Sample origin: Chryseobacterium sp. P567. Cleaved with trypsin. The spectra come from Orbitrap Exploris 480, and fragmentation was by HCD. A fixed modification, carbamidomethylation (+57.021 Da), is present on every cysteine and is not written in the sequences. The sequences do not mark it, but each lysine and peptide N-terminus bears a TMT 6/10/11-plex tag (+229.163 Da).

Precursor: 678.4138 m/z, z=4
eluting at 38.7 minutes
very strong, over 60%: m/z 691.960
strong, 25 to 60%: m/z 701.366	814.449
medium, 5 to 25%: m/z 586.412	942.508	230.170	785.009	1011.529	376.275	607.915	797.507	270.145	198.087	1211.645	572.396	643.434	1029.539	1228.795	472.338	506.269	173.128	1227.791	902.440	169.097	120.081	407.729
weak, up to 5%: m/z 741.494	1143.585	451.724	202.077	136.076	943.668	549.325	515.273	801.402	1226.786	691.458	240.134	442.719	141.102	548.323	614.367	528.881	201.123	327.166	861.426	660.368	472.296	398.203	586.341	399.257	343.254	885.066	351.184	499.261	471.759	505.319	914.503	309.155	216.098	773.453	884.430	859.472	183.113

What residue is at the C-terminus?
K, that is, lysine.

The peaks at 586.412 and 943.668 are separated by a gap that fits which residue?
Peak-to-peak difference 357.256; matches lysine (K) with a TMT 6/10/11-plex tag, residue mass 357.258.

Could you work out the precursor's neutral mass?
M = (m/z − 1.00728) × 4 = 2709.626 Da.

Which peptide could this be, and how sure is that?
1. IENDIQSISVPAASIKPIK - 99%

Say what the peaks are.
  376.275 y1
  586.412 y3
  943.668 y4
  472.338 y4 2+
  528.881 y5 2+
  572.396 y6 2+
  607.915 y7 2+
  643.434 y8 2+
  691.960 y9 2+
  741.494 y10 2+
  785.009 y11 2+
  885.066 y13 2+
  343.254 b1
  472.296 b2
  586.341 b3
  701.366 b4
  814.449 b5
  942.508 b6
  1029.539 b7
  1011.529 b7-H2O
  1211.645 b9-H2O
  141.102 internal PA-CO
  169.097 internal PA
  173.128 internal SI-CO
  183.113 internal SI-H2O
  198.087 internal QS-H2O
  201.123 internal SI
  216.098 internal QS
  240.134 internal PAA
  327.166 internal PAAS
  797.507 internal PAASIK
  230.170 cleaved tag